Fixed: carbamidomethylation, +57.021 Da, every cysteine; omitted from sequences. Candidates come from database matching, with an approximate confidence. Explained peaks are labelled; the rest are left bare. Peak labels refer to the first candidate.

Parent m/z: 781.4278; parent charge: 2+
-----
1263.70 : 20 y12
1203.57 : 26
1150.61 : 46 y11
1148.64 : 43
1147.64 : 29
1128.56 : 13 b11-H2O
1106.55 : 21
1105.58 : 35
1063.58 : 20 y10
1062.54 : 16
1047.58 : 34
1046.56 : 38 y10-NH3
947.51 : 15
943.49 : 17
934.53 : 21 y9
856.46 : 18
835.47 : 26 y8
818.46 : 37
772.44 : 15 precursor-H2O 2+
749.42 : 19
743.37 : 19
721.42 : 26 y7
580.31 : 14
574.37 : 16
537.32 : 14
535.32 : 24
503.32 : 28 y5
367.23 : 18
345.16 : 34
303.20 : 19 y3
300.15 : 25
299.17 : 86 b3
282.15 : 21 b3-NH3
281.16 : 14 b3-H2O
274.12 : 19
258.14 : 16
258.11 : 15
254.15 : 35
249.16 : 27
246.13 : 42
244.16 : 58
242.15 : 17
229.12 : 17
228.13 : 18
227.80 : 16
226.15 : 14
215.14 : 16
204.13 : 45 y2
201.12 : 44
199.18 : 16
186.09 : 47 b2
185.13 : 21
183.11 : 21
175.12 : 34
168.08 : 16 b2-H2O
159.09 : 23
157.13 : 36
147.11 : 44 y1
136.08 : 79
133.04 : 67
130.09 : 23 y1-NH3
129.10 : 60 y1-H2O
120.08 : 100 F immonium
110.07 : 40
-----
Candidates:
- QGLLSEVNFASLVGK 90%
Share of listed intensity explained: 38%
Bonds covered: 11 of 14
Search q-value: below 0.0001
Species: Mus musculus
Neutral mass: 1560.841 Da
Stretches of unproven order: Q1-G2, F9-A10, S11-L12
Likely also present: ALCIDQLDVFLQK, charge 2, m/z 781.92; its peaks: b2 185.13, b3 345.16, y4 535.32, y6 749.42, y9 1105.58

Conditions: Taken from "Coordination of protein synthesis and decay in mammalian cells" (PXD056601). Species of origin: Mus musculus. The protease used was trypsin. Instrument used: Orbitrap Exploris 480. Fragmentation used: HCD.